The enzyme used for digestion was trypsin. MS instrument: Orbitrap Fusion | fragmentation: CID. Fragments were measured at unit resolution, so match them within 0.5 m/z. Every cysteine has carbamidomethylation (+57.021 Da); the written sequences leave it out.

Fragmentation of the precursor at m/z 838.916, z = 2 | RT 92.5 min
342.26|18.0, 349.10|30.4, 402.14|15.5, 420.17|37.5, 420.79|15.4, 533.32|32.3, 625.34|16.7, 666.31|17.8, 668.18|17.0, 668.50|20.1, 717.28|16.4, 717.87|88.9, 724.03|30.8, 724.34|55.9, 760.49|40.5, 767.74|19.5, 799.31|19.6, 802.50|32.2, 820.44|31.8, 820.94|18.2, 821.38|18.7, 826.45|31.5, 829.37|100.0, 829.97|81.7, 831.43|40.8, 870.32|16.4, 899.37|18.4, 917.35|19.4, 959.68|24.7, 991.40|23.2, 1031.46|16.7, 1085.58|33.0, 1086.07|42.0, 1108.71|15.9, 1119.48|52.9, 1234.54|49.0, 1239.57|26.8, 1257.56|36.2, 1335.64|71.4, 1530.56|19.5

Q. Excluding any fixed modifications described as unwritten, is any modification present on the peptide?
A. No, none to report.

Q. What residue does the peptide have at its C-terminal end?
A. Lysine (K).

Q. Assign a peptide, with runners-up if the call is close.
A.
#1 EIVTDCQANLLAAMK: very high, 99%

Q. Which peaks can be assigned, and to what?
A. [(342.26, "b3"), (349.10, "y3"), (402.14, "y4-H2O"), (420.17, "y4"), (533.32, "y5"), (668.50, "y12++"), (717.87, "y13++"), (760.49, "y7"), (829.97, "prec-H2O++"), (831.43, "y8"), (899.37, "b8-H2O"), (917.35, "b8"), (959.68, "y9"), (1031.46, "b9"), (1119.48, "y10"), (1234.54, "y11"), (1239.57, "b11-H2O"), (1257.56, "b11"), (1335.64, "y12"), (1530.56, "b14")]

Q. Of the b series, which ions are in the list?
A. b3, b8, b9, b11 and b14.

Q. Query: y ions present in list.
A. y3, y4, y5, y7, y8, y9, y10, y11, y12 and y13.

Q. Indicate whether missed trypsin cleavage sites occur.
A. No missed cleavages.